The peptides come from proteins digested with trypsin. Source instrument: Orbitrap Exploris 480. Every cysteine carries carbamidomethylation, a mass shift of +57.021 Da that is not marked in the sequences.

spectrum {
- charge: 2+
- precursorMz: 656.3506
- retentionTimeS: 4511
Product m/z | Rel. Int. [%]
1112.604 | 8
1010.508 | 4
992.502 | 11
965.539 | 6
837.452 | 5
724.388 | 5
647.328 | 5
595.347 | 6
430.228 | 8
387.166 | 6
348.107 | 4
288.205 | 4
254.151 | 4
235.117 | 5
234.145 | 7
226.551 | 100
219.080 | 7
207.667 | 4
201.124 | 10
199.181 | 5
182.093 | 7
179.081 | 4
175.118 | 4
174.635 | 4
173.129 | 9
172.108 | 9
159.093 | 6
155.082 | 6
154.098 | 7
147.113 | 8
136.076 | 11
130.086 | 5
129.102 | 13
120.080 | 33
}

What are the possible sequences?
1. QAFGAIEFTLSK	99%

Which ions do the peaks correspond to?
imm. F = 120.080, y1-H2O+ = 129.102, y1-NH3+ = 130.086, y1+ = 147.113, a2+ = 172.108, b2-H2O+ = 182.093, y2+ = 234.145, b4-NH3+ = 387.166, y5+ = 595.347, y6+ = 724.388, y9+ = 965.539, y10+ = 1112.604

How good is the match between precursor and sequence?
theoretical_mz=656.3508; error=-0.3 ppm.